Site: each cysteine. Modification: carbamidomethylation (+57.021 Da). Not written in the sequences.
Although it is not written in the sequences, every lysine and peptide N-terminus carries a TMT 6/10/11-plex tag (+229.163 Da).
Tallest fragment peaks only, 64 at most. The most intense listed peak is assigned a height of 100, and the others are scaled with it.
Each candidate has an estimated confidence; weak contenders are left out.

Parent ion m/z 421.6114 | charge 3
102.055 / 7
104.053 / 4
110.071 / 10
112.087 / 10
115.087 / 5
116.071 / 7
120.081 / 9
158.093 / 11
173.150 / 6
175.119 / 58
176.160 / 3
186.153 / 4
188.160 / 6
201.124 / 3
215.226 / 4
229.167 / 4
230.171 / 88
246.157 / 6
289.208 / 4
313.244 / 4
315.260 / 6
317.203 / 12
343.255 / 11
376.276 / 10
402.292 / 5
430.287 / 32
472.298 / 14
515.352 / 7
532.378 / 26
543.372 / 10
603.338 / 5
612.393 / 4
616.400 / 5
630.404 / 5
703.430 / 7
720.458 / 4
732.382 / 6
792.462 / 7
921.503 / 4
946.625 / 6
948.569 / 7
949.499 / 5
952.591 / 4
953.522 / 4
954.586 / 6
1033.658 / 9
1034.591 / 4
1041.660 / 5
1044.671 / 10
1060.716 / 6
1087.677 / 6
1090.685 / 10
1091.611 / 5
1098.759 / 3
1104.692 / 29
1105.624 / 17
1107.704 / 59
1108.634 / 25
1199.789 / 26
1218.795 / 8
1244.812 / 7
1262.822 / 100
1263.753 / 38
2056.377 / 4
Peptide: SLLSTKR 0.50; or SILSTKR 0.50
The sequence fits with Ile and with Leu.
Neutral mass: 1261.812 Da
Peak labels for the first candidate: 112.087 [immonium R-17]; 158.093 [y1-17]; 175.119 [y1]; 230.171 [tag ion]; 289.208 [a1]; 317.203 [b1]; 402.292 [a2]; 430.287 [b2]; 515.352 [y2-17]; 532.378 [y2]; 543.372 [b3]; 612.393 [b4-18]; 616.400 [y3-17]; 630.404 [b4]; 703.430 [y4-17]; 720.458 [y4]; 946.625 [y6]; 1262.822 [precursor]

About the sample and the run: The sample is from Homo sapiens. Recorded for this sample: strain: iPSC line with NKX2-1 GFP and SFTPC tdTomato reporters; material: iPSC-derived alveolar epithelial type 2 cells; genotype: doxycycline-inducible KRAS G12D in AAVS1; extract: whole proteome; tmt mix: doxycycline vs vehicle. Digestion enzyme: trypsin. These spectra were measured on Q Exactive HF-X. Where isotope peaks gave a fragment's charge, it was converted to its singly charged m/z.